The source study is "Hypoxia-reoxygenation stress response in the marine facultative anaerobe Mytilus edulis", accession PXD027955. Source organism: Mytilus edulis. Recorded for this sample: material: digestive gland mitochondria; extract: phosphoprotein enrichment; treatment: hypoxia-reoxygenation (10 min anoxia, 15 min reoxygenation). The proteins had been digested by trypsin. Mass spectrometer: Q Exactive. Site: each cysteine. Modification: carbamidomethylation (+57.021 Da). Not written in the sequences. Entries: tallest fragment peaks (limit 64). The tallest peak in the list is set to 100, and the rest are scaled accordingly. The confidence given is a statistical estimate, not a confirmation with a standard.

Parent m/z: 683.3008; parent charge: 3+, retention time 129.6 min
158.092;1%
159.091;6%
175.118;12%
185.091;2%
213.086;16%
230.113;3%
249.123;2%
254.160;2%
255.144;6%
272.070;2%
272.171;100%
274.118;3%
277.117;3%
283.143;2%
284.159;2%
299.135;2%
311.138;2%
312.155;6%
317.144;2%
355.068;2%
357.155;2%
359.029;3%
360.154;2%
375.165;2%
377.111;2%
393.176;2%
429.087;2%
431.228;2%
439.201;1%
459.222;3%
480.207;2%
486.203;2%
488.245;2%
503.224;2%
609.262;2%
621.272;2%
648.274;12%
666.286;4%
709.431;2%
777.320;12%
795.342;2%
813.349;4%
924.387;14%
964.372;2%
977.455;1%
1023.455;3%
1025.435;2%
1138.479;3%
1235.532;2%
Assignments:
- y1+ +R, 175.118
- y2+ +P, 272.171
- y4+ +TD, 488.245
- y5+ +C, 648.274
- y6+ +E, 777.320
- y7+ +F, 924.387
- y8+ +V, 1023.455
- y9+ +D, 1138.479
- y10+ +P, 1235.532
- y15+++, 621.272
- b2+ +WS, 274.118
- b3+ +T, 375.165
- b4+ +Q, 503.224
- b5+ +Y, 666.286
- b6+ +F, 813.349
- b8+ +PD, 1025.435
- y1-NH3+, 158.092
- y2-H2O+, 254.160
- y2-NH3+, 255.144
- y10-H2O++, 609.262
- b3-H2O+, 357.155
- b6-H2O+, 795.342
- internal PD-CO, 185.091
- internal PD, 213.086
- internal TQ, 230.113
- internal FE-CO, 249.123
- internal FE, 277.117
- internal YF-CO, 283.143
- internal STQ-H2O, 299.135
- internal YF, 311.138
- internal PDV, 312.155
- internal STQ, 317.144
- internal FPD, 360.154
- internal CTD, 377.111
- internal TQY, 393.176
- internal FPDV, 459.222
- internal STQY, 480.207
- imm. W, 159.091
Candidate peptides:
#1 WSTQYFPDVFECTDPR - 0.99
PTMs: only the fixed ones
Molecular formula: C93H126N22O29S
Share of listed intensity explained: 92%
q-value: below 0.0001
Taxon: Mytilus edulis
Observed mass: 2046.881 Da